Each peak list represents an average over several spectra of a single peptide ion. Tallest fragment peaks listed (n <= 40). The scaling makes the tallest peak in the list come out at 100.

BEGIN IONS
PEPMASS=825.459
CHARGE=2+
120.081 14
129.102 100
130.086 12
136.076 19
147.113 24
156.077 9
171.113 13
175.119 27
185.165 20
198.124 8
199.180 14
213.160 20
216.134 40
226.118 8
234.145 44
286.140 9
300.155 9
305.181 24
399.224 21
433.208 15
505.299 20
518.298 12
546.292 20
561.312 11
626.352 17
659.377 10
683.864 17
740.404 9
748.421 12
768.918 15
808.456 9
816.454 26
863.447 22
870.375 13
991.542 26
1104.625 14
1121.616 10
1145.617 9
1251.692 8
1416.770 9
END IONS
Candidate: LGIDFLKDKDSLASK (confidence 99%)
Elemental formula: C74H124N18O24
Calculated monoisotopic mass: 1648.9036 Da
Explained intensity: 76%
Backbone bonds with an ion: 12 of 14
Species: Escherichia coli
Residues whose order the peaks leave open: K9-D10, S11-L12
Identified fragments: y1 (147.11); y2 (234.15); y3 (305.18); y5 (505.30); y7 (748.42); y8 (863.45); y9 (991.54); y10 (1104.63); y11 (1251.69); y11++ (626.35); y12++ (683.86); y13++ (740.40); y14++ (768.92); b2 (171.11); b4 (399.22); b5 (546.29); b6 (659.38); b10 (1145.62); b13 (1416.77); y1-H2O (129.10); y1-NH3 (130.09); y2-H2O (216.13); a5 (518.30); precursor-H2O++ (816.45); int(GID) (286.14); int(GIDF) (433.21); imm F (120.08)

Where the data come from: The specimen is from Escherichia coli. The data were collected using HCD fragmentation.